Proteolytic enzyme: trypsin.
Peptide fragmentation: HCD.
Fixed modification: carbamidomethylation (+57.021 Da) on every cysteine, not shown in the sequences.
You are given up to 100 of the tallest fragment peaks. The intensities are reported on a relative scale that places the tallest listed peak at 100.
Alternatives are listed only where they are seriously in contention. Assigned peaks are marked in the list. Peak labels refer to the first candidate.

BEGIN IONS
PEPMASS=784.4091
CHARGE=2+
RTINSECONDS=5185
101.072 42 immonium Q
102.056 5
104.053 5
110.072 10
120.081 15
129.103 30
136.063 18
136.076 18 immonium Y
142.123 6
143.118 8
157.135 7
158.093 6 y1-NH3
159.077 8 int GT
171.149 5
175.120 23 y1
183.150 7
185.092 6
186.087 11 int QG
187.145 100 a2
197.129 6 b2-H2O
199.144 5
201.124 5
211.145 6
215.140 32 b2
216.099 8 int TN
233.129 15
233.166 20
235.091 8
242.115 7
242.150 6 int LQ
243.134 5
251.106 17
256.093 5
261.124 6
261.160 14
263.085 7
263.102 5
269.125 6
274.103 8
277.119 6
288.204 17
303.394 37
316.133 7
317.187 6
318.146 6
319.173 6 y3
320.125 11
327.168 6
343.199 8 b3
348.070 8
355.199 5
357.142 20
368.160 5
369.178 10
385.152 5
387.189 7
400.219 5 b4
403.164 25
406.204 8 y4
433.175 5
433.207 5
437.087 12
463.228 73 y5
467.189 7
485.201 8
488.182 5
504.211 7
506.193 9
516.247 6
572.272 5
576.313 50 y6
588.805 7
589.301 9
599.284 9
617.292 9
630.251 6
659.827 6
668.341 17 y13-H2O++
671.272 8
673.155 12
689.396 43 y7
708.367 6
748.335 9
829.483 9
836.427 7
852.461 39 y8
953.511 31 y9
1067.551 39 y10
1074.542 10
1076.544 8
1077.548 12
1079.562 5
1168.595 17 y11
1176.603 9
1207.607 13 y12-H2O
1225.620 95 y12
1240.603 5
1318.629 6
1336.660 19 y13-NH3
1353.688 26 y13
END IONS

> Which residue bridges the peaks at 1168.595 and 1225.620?
The step is 57.025; glycine (G) has residue mass 57.021 and matches it.

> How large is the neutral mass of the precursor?
Multiplying (m/z − 1.00728) by 2 gives a neutral mass of 1566.804 Da.

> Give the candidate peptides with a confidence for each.
#1 TLQGTNTYLLGSGSR: 0.99

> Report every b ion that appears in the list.
b2, b3 and b4.

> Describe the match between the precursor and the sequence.
m/z (calc) = 784.4074; error = +2.2 ppm.